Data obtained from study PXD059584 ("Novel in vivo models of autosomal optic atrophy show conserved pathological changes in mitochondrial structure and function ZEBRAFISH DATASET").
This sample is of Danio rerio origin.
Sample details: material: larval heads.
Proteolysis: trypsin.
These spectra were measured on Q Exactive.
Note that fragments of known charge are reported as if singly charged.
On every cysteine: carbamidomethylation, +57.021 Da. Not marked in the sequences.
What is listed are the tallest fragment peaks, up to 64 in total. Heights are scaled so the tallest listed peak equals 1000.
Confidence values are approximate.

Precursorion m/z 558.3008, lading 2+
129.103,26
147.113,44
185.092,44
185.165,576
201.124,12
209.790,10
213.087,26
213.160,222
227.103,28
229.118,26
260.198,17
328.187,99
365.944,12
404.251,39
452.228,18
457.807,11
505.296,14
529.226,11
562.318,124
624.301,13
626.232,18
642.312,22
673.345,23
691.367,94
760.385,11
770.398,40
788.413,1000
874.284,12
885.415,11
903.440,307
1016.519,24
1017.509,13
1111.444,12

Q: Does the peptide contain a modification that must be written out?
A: Negative.

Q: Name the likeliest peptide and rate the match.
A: VLDPEGTGSIK
Estimated confidence: 99%
Other possibilities: none

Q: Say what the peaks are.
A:
ion	m/z
y1-H2O	129.103
y1	147.113
int DP-CO	185.092
a2	185.165
int SI	201.124
int DP	213.087
b2	213.160
int PE	227.103
int LD	229.118
y2	260.198
b3	328.187
y4	404.251
y9^2	452.228
y5	505.296
int PEGTGS	529.226
y6	562.318
y7-H2O	673.345
y7	691.367
y8-H2O	770.398
y8	788.413
y9	903.440
y10	1016.519